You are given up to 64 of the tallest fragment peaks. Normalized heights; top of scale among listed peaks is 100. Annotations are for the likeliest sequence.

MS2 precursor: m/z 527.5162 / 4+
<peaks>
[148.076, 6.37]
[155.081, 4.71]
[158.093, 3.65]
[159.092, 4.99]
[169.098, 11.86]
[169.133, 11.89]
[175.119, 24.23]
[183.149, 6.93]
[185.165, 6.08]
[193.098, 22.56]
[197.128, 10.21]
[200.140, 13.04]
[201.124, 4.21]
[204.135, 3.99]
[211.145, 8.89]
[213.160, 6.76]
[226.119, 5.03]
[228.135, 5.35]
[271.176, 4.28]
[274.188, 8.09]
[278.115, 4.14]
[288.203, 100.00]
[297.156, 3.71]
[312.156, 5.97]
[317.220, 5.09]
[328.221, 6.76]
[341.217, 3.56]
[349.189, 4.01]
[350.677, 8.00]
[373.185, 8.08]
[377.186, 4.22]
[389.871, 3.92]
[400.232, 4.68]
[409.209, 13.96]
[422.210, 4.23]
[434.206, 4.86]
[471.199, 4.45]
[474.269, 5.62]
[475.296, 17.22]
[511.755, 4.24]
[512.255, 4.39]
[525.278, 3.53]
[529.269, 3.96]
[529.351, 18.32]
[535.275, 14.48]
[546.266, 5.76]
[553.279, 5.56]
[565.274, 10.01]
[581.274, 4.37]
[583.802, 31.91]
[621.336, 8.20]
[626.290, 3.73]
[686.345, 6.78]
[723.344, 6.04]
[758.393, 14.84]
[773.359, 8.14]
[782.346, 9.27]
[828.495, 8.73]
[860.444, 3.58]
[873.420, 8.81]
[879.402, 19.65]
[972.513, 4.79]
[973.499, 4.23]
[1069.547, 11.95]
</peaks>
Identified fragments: 175.119 -> y1 +R | 288.203 -> y2 +L | 474.269 -> y4 +AD | 621.336 -> y5 +F | 758.393 -> y6 +H | 873.420 -> y7 +D | 1069.547 -> y9 +PV | 535.275 -> y9^2 | 583.802 -> y10^2 +P | 349.189 -> b2 +(+57.02)-YK | 626.290 -> b5 +GGY | 773.359 -> b6 +F | 158.093 -> y1-17 | 271.176 -> y2-17 | 193.098 -> a1 | 169.098 -> int(PA) | 169.133 -> int(PV-28) | 197.128 -> int(PV) | 278.115 -> int(GGY) | 312.156 -> int(PVD) | 409.209 -> int(PPVD) | 471.199 -> int(DHFA) | 546.266 -> int(PPVDH)
Potential peptides:
1. (+57.02)-YKGGYFPAPPVDHFADLR 60%
2. YK(+57.02)GGYFPAPPVDHFADLR 10%
3. something else 30%
Same sequence; the site is what is uncertain.

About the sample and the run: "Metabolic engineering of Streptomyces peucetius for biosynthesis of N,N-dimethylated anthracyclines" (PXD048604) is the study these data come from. The material is from Streptomyces peucetius subsp. caesius. The digesting enzyme was trypsin. Acquisition: HCD on Q Exactive HF.